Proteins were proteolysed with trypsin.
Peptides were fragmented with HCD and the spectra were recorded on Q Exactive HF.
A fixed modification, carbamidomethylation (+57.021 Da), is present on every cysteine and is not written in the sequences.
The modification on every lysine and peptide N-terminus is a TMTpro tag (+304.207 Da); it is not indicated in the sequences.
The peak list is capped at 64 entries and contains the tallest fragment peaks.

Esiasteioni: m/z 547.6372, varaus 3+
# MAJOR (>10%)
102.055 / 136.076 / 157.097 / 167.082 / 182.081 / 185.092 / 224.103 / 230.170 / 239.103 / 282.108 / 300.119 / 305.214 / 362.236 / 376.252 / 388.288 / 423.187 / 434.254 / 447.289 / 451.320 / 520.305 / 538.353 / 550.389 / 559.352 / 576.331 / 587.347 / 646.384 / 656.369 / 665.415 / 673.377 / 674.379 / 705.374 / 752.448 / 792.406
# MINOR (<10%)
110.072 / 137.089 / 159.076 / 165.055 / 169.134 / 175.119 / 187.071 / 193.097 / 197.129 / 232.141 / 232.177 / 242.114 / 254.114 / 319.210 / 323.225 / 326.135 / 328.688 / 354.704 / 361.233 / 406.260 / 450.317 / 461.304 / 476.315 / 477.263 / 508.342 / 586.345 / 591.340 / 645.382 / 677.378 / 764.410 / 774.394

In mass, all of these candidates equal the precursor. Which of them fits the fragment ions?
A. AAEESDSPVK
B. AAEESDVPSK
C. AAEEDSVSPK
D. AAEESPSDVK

D (AAEESPSDVK).

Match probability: 0.99
Interpreted peaks:
102.055,imm E
282.108,internal PSD-H2O
300.119,internal PSD
305.214,whole tag
376.252,b1
447.289,b2
451.320,y1
550.389,y2
576.331,b3
665.415,y3
677.378,a4
705.374,b4
752.448,y4
764.410,a5
774.394,b5-H2O
792.406,b5